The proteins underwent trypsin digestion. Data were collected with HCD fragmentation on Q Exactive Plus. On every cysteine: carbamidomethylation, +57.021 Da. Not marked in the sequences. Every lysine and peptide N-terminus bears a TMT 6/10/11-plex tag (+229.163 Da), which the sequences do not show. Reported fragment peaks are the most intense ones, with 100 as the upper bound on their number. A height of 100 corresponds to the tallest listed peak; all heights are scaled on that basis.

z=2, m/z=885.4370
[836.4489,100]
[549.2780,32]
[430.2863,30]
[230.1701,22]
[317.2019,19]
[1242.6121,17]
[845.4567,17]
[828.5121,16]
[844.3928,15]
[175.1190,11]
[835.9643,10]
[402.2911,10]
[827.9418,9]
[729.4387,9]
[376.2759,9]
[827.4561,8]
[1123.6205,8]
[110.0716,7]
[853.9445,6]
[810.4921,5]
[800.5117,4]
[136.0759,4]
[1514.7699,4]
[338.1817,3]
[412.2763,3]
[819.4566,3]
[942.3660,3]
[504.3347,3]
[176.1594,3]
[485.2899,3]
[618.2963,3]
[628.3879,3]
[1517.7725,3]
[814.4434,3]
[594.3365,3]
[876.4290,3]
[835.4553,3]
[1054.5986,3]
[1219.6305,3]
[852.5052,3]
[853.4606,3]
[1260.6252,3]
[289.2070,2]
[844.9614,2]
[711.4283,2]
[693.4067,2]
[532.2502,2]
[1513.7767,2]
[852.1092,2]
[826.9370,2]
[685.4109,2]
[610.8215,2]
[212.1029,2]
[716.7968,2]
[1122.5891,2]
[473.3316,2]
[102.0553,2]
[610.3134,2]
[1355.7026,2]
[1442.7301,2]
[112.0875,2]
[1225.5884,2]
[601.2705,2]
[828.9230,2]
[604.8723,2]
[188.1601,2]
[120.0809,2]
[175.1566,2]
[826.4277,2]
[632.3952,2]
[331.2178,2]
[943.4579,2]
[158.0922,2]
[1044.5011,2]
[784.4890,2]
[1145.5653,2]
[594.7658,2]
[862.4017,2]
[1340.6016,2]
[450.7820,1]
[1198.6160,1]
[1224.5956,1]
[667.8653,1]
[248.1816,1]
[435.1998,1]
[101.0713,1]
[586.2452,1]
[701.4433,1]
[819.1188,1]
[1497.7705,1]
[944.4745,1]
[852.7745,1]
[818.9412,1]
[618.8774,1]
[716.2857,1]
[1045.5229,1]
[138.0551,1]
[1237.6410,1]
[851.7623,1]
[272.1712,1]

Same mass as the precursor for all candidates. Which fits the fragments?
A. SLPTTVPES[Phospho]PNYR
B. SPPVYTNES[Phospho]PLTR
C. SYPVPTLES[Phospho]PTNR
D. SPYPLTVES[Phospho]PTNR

A.

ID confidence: 99%
Explained peaks:
836.4489  precursor-H3PO4^2
549.2780  y4
430.2863  b2
230.1701  whole tag
317.2019  b1
1242.6121  y11-H3PO4
828.5121  b6
844.3928  y7-H3PO4
175.1190  y1
402.2911  a2
729.4387  b5
1123.6205  b9-H3PO4
810.4921  b6-H2O
800.5117  a6
136.0759  Y immonium
338.1817  y2
412.2763  b2-H2O
942.3660  y7
618.2963  y5-H3PO4
628.3879  b4
876.4290  precursor-H2O^2
1054.5986  b8
289.2070  a1
711.4283  b5-H2O
532.2502  y4-NH3
212.1029  int. PN
102.0553  E immonium
1355.7026  y12-H3PO4
112.0875  R-NH3 immonium
943.4579  y8-H3PO4
158.0922  y1-NH3
1044.5011  y9-H3PO4
1145.5653  y10-H3PO4
1340.6016  y11
435.1998  y3-NH3
701.4433  a5
1497.7705  b12-H3PO4
716.2857  y5